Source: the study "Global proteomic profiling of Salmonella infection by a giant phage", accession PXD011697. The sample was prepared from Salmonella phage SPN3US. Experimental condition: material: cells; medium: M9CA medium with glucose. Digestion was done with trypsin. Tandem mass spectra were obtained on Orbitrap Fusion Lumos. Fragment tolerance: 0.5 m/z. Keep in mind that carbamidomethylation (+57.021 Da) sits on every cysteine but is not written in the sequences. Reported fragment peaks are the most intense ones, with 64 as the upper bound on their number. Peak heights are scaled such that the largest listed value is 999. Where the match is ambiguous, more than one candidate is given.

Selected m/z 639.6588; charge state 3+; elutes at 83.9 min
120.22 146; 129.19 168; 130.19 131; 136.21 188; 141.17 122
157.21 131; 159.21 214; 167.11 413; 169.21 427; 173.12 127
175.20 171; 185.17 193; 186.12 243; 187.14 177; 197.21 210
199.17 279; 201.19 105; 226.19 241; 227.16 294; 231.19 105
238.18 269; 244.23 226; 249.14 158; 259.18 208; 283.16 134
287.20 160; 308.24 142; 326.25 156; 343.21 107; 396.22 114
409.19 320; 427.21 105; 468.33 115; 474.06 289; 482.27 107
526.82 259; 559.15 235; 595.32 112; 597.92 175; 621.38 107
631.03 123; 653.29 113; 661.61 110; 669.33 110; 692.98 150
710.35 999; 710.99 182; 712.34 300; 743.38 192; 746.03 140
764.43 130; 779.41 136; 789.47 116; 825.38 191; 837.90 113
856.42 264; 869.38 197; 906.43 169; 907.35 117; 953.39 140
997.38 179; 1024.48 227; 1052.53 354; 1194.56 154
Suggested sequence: [-17.0265]-QMPSAPQGLAQLASHIER (99%)
Mods: cyclisation to pyroglutamate on the N-terminus
Chemical formula: C82H133N25O26S
Calculated mass: 1915.9574 Da
Precursor mass error: -1.5 ppm
Explained intensity: 30%
Bond coverage: 11 of 17
Stretches of unproven order: Q1-M2, G8-L9, A13-E17
Peak labels:
y13(2+): 710.35
b4-18: 409.19
y6: 712.34
y15(3+): 526.82
y16(3+): 559.15
y9: 1024.48
y7: 825.38
y11(2+): 597.92
y1: 175.20
y11: 1194.56
y8: 953.39
y14(2+): 746.03
y15(2+): 789.47
y16(2+): 837.90
b6: 595.32
b4: 427.21